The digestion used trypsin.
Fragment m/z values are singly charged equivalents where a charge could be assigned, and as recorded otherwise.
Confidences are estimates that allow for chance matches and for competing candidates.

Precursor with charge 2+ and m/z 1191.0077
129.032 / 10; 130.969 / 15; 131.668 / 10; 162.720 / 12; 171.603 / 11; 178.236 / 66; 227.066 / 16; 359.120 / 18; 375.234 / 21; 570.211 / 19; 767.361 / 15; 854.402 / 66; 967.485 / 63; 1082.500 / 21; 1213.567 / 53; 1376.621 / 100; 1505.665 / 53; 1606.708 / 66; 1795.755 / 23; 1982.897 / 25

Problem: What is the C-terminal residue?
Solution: Residue: arginine (R).

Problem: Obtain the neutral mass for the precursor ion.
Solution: A neutral mass of 2380.001 Da follows from (m/z − 1.00728) × 2.

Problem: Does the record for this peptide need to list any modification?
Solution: No, none to report.

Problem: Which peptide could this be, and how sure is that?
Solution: QDDLDSTTEYMDISYNDSIR
Certainty: firm, 99%

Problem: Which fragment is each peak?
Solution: y(11) = 1376.621, y(13) = 1606.708, y(7) = 854.402, y(8) = 967.485, y(12) = 1505.665, y(10) = 1213.567, y(3) = 375.234, y(9) = 1082.500, b(5)-NH3 = 570.211, b(3) = 359.120, b(2)-NH3 = 227.066, y(6) = 767.361